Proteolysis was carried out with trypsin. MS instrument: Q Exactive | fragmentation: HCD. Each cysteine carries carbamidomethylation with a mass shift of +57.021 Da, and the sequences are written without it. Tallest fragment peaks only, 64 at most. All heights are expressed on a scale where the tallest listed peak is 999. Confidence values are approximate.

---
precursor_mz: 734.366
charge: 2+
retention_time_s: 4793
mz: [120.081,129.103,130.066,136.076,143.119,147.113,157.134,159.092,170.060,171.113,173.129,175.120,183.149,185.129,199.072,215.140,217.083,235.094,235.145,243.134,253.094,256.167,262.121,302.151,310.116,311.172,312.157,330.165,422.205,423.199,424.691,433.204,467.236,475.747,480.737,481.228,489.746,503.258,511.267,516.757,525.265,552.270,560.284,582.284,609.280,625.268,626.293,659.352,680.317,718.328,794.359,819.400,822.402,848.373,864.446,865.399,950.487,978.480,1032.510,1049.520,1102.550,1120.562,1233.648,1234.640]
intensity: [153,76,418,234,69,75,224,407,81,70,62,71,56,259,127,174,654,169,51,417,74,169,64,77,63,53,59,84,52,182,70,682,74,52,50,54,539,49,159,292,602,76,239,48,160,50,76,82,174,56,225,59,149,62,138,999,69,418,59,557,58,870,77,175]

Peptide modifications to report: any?
The answer is no.

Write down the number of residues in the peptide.
It contains 14 residues.

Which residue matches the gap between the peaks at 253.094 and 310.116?
A gap of 57.022 fits glycine (G), residue mass 57.021.

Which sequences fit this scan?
{"DHGLWANALAALES": "99%"}

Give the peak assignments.
143.12 → int GL-CO
157.13 → int AL-CO
159.09 → imm(W)
171.11 → int GL
185.13 → int AL
215.14 → int LE-CO
217.08 → y2-H2O
235.09 → y2
243.13 → int LE
253.09 → b2
256.17 → int ALA
310.12 → b3
330.17 → y3-H2O
423.20 → b4
424.69 → b8-NH3++
433.20 → b8++
480.74 → b9-H2O++
481.23 → b9-NH3++
489.75 → b9++
525.27 → b10++
552.27 → b11-NH3++
609.28 → b5
680.32 → b6
794.36 → b7
848.37 → b8-NH3
865.40 → b8
950.49 → a9
978.48 → b9
1049.52 → b10
1102.55 → b11-H2O
1120.56 → b11
1233.65 → b12

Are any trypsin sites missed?
Missed cleavages: none.